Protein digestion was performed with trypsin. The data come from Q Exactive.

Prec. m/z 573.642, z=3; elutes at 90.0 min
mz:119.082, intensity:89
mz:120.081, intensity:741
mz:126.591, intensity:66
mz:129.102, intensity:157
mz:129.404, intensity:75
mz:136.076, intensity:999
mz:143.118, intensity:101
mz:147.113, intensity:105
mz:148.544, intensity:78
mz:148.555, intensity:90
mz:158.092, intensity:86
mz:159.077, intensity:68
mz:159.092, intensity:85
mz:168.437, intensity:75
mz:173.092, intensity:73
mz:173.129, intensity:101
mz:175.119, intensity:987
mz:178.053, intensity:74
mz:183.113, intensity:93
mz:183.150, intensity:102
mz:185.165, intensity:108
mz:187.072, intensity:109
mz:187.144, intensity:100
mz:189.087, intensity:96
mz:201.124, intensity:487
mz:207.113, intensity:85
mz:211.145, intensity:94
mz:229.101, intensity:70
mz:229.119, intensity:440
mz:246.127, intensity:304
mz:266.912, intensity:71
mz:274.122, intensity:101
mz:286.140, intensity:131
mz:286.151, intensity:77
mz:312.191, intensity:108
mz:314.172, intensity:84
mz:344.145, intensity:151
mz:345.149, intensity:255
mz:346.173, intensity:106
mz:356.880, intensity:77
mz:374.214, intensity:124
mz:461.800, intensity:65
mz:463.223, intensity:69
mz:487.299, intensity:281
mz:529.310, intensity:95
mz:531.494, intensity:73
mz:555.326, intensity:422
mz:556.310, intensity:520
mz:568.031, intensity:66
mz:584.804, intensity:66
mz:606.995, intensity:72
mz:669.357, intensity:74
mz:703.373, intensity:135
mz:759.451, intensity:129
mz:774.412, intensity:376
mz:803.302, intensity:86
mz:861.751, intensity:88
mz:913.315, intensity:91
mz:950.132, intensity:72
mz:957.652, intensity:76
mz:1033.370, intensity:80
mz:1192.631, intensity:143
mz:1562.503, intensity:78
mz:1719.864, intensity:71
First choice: ADVIQAAYLASELAQR
Assignment confidence: 0.99
Alternatives: none
Calculated mass: 1717.8999 Da
Matched intensity: 34%
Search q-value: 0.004
Neutral mass: 1717.904 Da
Order taken from the database: A1-D2, I4-Q5, Y8-L9, S11-E12, A14-Q15
Ions assigned:
mz,ion
136.076,imm(Y)
158.092,y1-NH3
159.077,a2
175.119,y1
187.072,b2
286.140,b3
286.151,y2-NH3
314.172,int ELA
374.214,y3
487.299,y4
669.357,b7
703.373,y6
774.412,y7
1192.631,y11